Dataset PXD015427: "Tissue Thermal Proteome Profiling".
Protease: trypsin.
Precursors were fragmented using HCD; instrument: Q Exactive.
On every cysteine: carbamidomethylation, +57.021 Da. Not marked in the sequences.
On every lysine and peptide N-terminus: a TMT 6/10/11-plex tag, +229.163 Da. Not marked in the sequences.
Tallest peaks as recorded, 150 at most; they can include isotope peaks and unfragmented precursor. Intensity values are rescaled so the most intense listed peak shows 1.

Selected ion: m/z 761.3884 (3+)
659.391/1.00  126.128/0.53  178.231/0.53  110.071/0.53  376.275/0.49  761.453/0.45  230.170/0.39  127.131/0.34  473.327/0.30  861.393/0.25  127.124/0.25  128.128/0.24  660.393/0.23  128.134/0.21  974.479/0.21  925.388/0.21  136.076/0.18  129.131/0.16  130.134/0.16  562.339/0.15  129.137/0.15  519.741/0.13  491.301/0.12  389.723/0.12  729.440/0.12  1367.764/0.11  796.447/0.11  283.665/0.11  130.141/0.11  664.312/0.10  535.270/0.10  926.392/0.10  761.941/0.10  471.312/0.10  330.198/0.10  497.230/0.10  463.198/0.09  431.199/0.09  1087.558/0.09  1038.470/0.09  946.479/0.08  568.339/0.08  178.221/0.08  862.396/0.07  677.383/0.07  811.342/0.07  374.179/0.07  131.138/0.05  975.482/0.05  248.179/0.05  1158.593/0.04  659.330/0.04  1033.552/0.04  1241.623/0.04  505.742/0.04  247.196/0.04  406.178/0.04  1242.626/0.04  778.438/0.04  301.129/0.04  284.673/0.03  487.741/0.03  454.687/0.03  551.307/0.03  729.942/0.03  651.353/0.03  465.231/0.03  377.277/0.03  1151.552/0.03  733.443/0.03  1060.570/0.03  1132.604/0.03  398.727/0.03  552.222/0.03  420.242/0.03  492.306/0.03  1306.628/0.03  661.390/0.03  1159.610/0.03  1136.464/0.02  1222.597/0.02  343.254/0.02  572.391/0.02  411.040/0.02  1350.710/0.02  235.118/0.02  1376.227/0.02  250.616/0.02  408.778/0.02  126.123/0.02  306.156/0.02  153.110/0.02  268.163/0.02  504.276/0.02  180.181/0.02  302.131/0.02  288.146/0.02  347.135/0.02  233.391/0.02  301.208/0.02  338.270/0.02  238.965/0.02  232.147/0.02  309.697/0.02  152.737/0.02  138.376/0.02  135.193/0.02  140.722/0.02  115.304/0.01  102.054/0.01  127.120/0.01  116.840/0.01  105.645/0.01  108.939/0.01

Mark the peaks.
376.275 = y1 +K, 491.301 = y2 +D, 562.339 = y3 +A, 659.391 = y4 +P, 330.198 = y4²⁺, 796.447 = y5 +H, 398.727 = y5²⁺, 1060.570 = y7 +TY, 420.242 = b1 +W[Trp->Kynurenin], 535.270 = b2 +D, 664.312 = b3 +E, 811.342 = b4 +M[Oxidation], 925.388 = b5 +N, 1038.470 = b6 +I, 1151.552 = b7 +L, 1222.597 = b8 +A, 778.438 = y5-H2O, 389.723 = y5-H2O²⁺, 861.393 = b5-CH4SO, 974.479 = b6-CH4SO, 1087.558 = b7-CH4SO, 1158.593 = b8-CH4SO, 1306.628 = b9-NH3, 235.118 = int HP, 301.129 = int YH, 306.156 = int HPA, 102.054 = immonium E, 110.071 = immonium H, 136.076 = immonium Y, 230.170 = whole tag, 126.123 = tag reporter, 126.128 = tag reporter, 127.120 = tag reporter, 127.124 = tag reporter, 127.131 = tag reporter, 128.128 = tag reporter, 128.134 = tag reporter, 129.131 = tag reporter, 129.137 = tag reporter, 130.134 = tag reporter, 130.141 = tag reporter, 131.138 = tag reporter, 377.277 = y1 13C, 492.306 = y2 13C, 660.393 = y4 13C, 862.396 = b5-CH4SO 13C, 926.392 = b5 13C, 975.482 = b6-CH4SO 13C

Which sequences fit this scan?
W[Trp->Kynurenin]DEM[Oxidation]NILATYHPADK
ID confidence: highly likely

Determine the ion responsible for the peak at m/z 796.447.
Peak at m/z 796.447, assigned y5: the last 5 residues (HPADK), charge 1+.

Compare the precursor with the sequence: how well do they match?
The calculated m/z is 761.3891, so the error is -0.9 ppm.

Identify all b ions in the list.
b1, b2, b3, b4, b5, b6, b7 and b8.